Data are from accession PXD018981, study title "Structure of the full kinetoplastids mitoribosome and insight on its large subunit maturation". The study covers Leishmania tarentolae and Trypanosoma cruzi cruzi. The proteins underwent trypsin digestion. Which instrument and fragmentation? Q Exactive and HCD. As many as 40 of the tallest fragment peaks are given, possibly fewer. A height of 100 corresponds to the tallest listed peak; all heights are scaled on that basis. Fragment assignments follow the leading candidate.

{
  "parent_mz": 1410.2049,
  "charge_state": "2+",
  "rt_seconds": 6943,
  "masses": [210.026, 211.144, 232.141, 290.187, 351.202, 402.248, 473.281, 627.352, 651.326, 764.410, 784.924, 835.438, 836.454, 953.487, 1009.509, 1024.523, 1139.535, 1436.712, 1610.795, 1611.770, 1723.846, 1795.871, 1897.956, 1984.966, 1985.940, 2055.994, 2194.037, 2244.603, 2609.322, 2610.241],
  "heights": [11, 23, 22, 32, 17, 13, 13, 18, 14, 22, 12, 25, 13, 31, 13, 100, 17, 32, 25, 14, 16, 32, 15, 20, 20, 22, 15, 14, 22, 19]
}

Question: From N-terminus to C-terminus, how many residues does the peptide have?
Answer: Peptide length = 28 residues.

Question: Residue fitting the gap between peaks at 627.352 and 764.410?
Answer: Delta = 137.058; match: histidine (H) (residue mass 137.059).

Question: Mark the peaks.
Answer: 232.14 y2, 402.25 y4, 473.28 y5, 953.49 y9, 1024.52 y10, 1139.54 y11, 1436.71 y14, 1610.80 y16, 1723.85 y17, 1897.96 y19, 1984.97 y20, 2055.99 y21, 211.14 b2, 627.35 b6, 764.41 b7, 835.44 b8, 1009.51 b10, 1795.87 b18, 290.19 b3-H2O, 351.20 int PPGV, 651.33 int PPGVYH

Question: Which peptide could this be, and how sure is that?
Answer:
1. LPPGVYHASSSLSSPSLDAPGYYAVAGR (0.99)

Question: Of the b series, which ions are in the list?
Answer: b2, b6, b7, b8, b10 and b18.

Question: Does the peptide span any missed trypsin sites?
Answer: Missed cleavages: none.

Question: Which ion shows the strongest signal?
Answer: m/z 1024.523 is y10: the last 10 residues (APGYYAVAGR), charge 1+.

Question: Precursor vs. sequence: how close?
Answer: The theoretical value, m/z 1410.2036, yields a relative error of +0.9 ppm.